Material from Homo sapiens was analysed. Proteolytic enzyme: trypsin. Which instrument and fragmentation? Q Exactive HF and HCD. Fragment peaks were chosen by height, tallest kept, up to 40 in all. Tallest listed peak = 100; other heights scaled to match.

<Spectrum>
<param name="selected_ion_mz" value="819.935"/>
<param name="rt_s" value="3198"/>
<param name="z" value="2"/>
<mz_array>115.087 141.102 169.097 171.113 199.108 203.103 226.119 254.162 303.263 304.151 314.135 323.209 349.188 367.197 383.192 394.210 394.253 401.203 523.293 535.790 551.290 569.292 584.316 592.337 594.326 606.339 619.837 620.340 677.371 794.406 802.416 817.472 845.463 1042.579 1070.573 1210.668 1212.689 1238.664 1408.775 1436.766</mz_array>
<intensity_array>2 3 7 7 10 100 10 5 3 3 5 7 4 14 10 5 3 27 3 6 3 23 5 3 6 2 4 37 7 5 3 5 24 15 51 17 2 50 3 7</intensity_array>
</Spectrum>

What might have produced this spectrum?
- RPPPASAPAPQPAPTPS (0.99)

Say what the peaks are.
mz,ion
203.10,y2
1070.57,b11
1238.66,b13
401.20,y4
845.46,b9
569.29,y6
1210.67,a13
1042.58,a11
367.20,int. PAPT
199.11,int. PT
226.12,int. PQ
383.19,y4-H2O
677.37,b7
169.10,int. PA
1436.77,b15
171.11,int. PT-CO
535.79,b11^2
254.16,b2
394.21,int. PAPQ
584.32,b12^2
794.41,y8
817.47,a9
619.84,b13^2
141.10,int. PA-CO
1408.78,a15
304.15,y3
606.34,b6

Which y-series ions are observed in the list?
y2, y3, y4, y6 and y8.

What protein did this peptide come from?
Synapsin-2 (SYN2, Q92777), residues 61 to 77.

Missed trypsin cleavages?
Missed sites: 0.